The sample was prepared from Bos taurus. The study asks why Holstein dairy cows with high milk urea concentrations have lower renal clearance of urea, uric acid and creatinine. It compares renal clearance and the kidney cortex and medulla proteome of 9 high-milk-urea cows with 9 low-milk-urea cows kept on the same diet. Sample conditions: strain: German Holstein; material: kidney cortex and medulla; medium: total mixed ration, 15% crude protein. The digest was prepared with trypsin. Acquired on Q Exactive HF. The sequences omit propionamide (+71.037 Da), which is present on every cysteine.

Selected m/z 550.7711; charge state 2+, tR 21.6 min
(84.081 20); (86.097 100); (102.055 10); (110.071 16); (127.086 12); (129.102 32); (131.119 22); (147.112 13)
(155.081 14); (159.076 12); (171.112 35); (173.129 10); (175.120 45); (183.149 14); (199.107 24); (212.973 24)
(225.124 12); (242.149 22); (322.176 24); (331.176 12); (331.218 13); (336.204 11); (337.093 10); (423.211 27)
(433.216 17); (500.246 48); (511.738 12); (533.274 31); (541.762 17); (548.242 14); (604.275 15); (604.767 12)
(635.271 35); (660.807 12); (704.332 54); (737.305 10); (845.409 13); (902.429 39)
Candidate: TPGPLSDSGNR (prob. 99%)
Mods: none
Error: +1.7 ppm
Bond coverage: 7 of 10
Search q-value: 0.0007
Source protein: VPS26, retromer complex component B (VPS26B, A0AAA9S6K1)
Residues: 325-335
Species: Bos taurus
Order not fixed by the main ion series: P4-L5, S8-N10
Ion assignments:
(84.081 20) unknown; (86.097 100) imm(L/I); (102.055 10) unknown; (110.071 16) unknown; (127.086 12) internal PG-28; (129.102 32) unknown; (131.119 22) unknown; (147.112 13) unknown
(155.081 14) internal PG; (159.076 12) unknown; (171.112 35) a2; (173.129 10) unknown; (175.120 45) y1; (183.149 14) unknown; (199.107 24) b2; (212.973 24) unknown
(225.124 12) unknown; (242.149 22) unknown; (322.176 24) unknown; (331.176 12) unknown; (331.218 13) unknown; (336.204 11) unknown; (337.093 10) unknown; (423.211 27) y8^2
(433.216 17) y4; (500.246 48) y10^2; (511.738 12) unknown; (533.274 31) unknown; (541.762 17) precursor-18^2; (548.242 14) y5; (604.275 15) unknown; (604.767 12) unknown
(635.271 35) y6; (660.807 12) unknown; (704.332 54) unknown; (737.305 10) unknown; (845.409 13) y8; (902.429 39) y9